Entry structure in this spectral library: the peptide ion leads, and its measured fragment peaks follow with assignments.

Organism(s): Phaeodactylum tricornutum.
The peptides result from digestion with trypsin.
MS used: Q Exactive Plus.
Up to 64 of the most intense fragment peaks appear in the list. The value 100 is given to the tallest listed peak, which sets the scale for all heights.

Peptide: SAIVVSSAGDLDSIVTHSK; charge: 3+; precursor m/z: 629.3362
130.09|24% y1-NH3
131.08|25% a2
136.08|69%
143.12|22%
144.08|24%
147.11|42% y1
155.12|16%
157.13|21%
159.08|35% b2
159.09|31%
169.10|26%
171.11|25%
171.15|27%
173.13|40%
175.12|100%
185.13|19%
185.16|30%
186.12|19%
187.11|20%
187.14|33%
191.12|24%
195.07|18%
199.11|20%
199.14|16%
199.18|29%
200.14|24%
201.12|33%
213.16|20%
215.14|25%
226.08|24%
226.15|17%
227.17|19%
228.09|23%
228.13|18%
229.12|18%
230.11|29%
244.16|34% a3
272.16|55% b3
276.13|18%
297.12|19%
371.20|16% y3
401.29|20%
416.26|17%
472.25|26% y4
506.28|18%
516.26|22%
571.32|21% y5
619.84|18%
620.35|22%
632.34|48%
745.42|21%
771.43|28% y7
830.47|28%
832.45|52%
882.43|22%
886.47|34% y8
918.45|18%
931.52|29%
932.51|17%
1010.55|21%
1027.49|71%
1029.58|20%
1030.56|36%
1171.58|26% y11
Conf.: 99%